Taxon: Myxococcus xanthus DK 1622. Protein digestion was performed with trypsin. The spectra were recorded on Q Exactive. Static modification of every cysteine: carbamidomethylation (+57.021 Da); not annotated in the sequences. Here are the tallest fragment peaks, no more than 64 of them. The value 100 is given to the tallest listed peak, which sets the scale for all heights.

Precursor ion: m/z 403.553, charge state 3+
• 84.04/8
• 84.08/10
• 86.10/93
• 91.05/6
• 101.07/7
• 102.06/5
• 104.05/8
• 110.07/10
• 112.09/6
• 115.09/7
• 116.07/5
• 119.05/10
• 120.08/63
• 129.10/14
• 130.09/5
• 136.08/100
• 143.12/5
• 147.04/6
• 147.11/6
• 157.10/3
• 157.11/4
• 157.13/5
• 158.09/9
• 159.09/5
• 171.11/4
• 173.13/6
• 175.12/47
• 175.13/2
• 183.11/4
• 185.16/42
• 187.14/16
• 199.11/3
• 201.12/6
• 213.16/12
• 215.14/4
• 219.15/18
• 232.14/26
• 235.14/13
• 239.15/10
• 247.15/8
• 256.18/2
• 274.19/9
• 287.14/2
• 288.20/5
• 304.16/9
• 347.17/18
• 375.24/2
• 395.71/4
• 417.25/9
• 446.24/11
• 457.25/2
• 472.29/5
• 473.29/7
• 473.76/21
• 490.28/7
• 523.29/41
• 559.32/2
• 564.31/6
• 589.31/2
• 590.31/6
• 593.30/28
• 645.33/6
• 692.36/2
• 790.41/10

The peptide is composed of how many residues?
Number of residues: 9.

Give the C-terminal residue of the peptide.
The residue is arginine (R).

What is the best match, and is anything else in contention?
- YVRPEFLER (99%)

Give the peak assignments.
y1 175.12
y2 304.16
y3 417.25
y4 564.31
y6 790.41
y6(2+) 395.71
y7(2+) 473.76
y8(2+) 523.29
b5 645.33
y1-H2O 157.11
y1-NH3 158.09
y2-NH3 287.14
a2 235.14
internal VR 256.18
imm(E-H2O) 84.04
imm(L/I) 86.10
imm(E) 102.06
imm(R-NH3) 112.09
imm(F) 120.08
imm(Y) 136.08

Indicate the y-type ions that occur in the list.
y1, y2, y3, y4, y6, y7 and y8.